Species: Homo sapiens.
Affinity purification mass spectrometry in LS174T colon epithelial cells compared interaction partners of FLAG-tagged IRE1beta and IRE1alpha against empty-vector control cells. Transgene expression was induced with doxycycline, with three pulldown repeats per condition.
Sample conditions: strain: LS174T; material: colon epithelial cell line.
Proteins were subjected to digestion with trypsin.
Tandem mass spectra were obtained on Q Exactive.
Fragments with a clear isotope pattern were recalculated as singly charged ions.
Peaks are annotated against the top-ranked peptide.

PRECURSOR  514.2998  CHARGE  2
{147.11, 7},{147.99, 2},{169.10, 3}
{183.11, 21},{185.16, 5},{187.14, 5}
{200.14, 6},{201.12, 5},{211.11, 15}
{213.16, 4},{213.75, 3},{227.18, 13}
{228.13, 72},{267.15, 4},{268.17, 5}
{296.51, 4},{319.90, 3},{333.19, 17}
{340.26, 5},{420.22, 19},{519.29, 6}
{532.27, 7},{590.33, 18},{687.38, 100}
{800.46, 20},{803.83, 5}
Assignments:
mz,ion
147.11,y1 +K
333.19,y2 +W
420.22,y3 +S
519.29,y4 +V
590.33,y5 +A
687.38,y6 +P
800.46,y7 +L
228.13,b2 +LN
211.11,b2-NH3
200.14,a2
169.10,internal PA
268.17,internal PAV
Top hit: LNLPAVSWK
Estimated probability: 99%
Could also be: -
Modified residues: none
Chemical formula: C49H78N12O12
Calculated mass: 1026.5862 Da
Mass error: -1.1 ppm
Cleavages seen: 7 of 8
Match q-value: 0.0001
Protein: Catenin alpha-1 (CTNNA1, P35221)
Protein positions: 852-860
Organism: Homo sapiens
Specificity: one end was not made by the enzyme